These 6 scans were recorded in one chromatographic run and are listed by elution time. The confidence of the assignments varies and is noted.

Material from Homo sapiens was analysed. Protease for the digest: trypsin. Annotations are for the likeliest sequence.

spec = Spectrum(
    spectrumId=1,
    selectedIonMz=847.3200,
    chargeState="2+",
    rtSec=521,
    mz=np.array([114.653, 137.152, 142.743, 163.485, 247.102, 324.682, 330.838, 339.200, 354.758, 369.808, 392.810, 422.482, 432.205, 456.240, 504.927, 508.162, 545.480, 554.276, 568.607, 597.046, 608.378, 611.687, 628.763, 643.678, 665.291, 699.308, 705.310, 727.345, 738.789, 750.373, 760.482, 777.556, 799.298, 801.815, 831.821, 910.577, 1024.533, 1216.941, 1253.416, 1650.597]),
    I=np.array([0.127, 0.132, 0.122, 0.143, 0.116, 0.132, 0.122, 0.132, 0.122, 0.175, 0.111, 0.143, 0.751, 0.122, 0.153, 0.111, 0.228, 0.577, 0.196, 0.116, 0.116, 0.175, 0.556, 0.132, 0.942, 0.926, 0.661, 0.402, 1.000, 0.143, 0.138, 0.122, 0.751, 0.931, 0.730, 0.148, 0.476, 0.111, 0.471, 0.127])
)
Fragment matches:
554.276  y4
1253.416  b9
Proposed sequence: C(cam)FKNC(cam)Y(ph)GENHQR at M+1 - very weak; else C(cam)FKN(deam)C(cam)Y(ph)GENHQR - very weak
Either deamidation, or the instrument picked a heavier isotope.
Neutral mass: 1692.625 Da (M+1 peak)

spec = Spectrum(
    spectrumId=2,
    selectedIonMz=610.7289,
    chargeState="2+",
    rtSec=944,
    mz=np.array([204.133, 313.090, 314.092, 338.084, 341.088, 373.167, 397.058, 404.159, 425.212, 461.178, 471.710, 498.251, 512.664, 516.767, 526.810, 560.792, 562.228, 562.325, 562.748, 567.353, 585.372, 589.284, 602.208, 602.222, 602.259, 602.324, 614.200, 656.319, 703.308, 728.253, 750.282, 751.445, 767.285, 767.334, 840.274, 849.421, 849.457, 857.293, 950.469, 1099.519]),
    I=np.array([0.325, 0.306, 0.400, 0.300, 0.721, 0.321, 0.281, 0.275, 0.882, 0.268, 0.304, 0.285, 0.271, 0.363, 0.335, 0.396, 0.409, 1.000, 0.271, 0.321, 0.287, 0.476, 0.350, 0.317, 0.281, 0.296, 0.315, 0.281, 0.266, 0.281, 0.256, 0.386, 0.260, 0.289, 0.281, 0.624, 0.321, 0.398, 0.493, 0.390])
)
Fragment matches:
204.133  y2
767.285  y6
341.088  b2
614.200  b4
728.253  b5
857.293  b6
840.274  b6-NH3
313.090  a2
602.208  precursor-NH3++
Proposed sequence: PY(ph)IC(cam)NEC(cam)GK - moderate; else PY(ph)RC(cam)AEC(cam)GK - very weak
Another sequence also explains some of the peaks.
Neutral mass: 1219.443 Da

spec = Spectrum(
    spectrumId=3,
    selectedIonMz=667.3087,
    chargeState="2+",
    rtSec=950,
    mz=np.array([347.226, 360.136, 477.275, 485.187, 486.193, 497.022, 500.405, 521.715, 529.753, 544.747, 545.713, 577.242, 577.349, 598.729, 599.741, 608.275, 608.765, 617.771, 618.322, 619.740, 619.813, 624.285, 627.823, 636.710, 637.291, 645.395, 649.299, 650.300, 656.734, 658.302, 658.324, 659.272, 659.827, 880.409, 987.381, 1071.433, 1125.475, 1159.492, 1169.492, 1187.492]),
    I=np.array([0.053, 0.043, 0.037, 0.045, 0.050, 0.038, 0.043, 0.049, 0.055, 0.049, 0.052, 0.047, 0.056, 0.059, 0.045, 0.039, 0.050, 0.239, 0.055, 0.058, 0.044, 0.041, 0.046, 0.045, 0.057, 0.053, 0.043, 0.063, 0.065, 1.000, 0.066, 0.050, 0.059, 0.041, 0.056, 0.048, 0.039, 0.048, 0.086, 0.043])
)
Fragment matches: none
Proposed sequence: unknown
Neutral mass: 1332.603 Da

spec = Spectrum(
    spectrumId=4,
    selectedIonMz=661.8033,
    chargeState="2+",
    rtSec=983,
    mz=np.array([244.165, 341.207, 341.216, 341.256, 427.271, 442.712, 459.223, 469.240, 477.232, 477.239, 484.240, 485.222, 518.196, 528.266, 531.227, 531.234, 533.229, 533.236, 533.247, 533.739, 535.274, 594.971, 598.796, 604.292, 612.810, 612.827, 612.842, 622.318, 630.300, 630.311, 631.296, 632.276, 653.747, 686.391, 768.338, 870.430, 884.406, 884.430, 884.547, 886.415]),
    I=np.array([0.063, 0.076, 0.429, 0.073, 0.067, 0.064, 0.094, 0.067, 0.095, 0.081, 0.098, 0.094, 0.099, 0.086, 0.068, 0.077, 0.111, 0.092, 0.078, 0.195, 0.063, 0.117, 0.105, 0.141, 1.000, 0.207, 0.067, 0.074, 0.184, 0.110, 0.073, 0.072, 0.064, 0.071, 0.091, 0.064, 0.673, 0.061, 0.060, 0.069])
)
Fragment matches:
244.165  y2
341.216  y3
630.300  b6
485.222  y10-H3PO4++
884.406  b9-H3PO4
442.712  b9-H3PO4++
612.810  precursor-H3PO4++
Proposed sequence: RVGMADANS(ph)PPK - moderate
Neutral mass: 1321.592 Da

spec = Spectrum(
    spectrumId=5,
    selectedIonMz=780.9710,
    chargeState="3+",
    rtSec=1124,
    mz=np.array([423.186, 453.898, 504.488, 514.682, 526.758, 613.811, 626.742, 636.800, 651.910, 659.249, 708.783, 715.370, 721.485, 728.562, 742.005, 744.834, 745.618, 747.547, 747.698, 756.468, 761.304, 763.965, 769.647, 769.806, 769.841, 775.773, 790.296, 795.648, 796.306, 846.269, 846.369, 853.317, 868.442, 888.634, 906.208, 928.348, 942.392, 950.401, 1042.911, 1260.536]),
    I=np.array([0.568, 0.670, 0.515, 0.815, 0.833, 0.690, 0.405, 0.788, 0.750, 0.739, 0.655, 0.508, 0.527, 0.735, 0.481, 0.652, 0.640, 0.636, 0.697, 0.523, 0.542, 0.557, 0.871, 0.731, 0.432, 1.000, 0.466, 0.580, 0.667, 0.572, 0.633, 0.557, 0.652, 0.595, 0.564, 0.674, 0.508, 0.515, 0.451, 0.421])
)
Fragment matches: none
Proposed sequence: none found
Neutral mass: 2339.891 Da

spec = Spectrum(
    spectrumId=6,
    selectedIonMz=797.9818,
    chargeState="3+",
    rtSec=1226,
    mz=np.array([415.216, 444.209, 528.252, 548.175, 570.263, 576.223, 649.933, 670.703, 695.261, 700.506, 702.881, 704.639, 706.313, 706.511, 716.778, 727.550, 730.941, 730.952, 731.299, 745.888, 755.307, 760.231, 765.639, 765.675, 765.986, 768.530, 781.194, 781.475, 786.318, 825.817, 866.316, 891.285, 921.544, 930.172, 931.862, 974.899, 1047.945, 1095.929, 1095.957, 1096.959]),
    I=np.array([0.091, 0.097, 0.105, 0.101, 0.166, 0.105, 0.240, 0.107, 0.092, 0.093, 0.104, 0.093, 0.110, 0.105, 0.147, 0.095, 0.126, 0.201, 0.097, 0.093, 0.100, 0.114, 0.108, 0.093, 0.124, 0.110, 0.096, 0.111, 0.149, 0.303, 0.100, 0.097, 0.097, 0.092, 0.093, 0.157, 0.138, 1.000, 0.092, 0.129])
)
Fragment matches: none
Proposed sequence: not identified
Neutral mass: 2390.924 Da